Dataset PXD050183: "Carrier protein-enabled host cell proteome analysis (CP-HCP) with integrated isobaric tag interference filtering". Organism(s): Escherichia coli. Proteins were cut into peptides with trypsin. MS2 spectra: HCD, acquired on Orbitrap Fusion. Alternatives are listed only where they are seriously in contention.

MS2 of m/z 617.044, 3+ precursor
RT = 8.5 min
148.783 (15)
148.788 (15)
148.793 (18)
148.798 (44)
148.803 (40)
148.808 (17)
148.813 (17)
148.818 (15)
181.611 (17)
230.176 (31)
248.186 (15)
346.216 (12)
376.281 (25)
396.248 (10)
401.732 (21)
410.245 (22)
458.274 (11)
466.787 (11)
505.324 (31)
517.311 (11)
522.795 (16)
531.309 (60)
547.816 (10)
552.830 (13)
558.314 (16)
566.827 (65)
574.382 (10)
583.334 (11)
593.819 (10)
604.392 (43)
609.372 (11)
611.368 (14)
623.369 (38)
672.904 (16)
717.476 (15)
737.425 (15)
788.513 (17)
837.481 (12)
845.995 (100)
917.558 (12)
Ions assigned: {"566.827": "b8^2", "531.309": "b7^2", "604.392": "y3", "623.369": "b9^2", "505.324": "y2", "376.281": "y1", "410.245": "b5^2", "401.732": "b5-NH3^2", "788.513": "y5", "558.314": "b8-NH3^2", "522.795": "b7-NH3^2", "672.904": "b10^2", "717.476": "y4", "737.425": "b11^2", "611.368": "p-NH3^3", "346.216": "b4^2", "917.558": "y6", "458.274": "b6-NH3^2", "466.787": "b6^2"}
Possible sequences:
#1 (+229.16)-ARPHQLEAIVEK(+229.16) (99%)
Elemental formula: C77[13C]8H143N21[15N]2O22 | Calculated monoisotopic mass: 1848.0987 Da | Intensity explained: 51% | Backbone bonds with an ion: 8 of 11 | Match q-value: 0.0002 | Taxon: Escherichia coli | Precursor neutral mass: 1848.110 Da